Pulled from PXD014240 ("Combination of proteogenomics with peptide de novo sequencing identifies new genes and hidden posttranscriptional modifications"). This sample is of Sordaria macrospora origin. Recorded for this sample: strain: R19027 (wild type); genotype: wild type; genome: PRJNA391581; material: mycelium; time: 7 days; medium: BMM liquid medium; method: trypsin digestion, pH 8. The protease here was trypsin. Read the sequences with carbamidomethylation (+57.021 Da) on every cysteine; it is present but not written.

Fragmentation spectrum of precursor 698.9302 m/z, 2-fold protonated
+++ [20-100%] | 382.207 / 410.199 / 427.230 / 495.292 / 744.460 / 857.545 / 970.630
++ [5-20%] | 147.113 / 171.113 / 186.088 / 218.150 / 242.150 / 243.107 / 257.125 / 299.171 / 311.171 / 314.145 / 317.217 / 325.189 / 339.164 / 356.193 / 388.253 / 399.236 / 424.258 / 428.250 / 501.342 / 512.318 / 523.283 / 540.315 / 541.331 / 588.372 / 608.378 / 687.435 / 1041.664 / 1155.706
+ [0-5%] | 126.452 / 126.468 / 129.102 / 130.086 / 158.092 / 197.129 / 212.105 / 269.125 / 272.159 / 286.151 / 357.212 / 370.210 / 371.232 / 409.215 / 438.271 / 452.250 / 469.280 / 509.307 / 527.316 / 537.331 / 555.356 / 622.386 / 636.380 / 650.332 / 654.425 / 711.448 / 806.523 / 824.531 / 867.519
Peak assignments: 129.102 is y1-H2O, 130.086 is y1-NH3, 147.113 is y1, 158.092 is internal AN-CO, 171.113 is b2, 186.088 is internal AN, 218.150 is y2, 242.150 is b3, 243.107 is internal GAN, 257.125 is internal ANA, 272.159 is internal SLA, 299.171 is internal NAI, 314.145 is internal GANA, 317.217 is y3, 339.164 is b4-NH3, 356.193 is b4, 357.212 is internal LGVS, 370.210 is internal ANAI, 371.232 is y4-NH3, 388.253 is y4, 399.236 is a5, 409.215 is b5-H2O, 410.199 is b5-NH3, 427.230 is b5, 501.342 is y5, 512.318 is a6, 523.283 is b6-NH3, 540.315 is b6, 588.372 is y6, 687.435 is y7, 744.460 is y8, 857.545 is y9, 970.630 is y10, 1041.664 is y11, 1155.706 is y12
Peptide: LGANAILGVSLAVAK - 0.99
Elemental formula: C63H113N17O18; Error: +0.6 ppm; From protein: Enolase (SMACR_00379, A0A8S8ZQ61); Species: Sordaria macrospora; Measured neutral mass: 1395.846 Da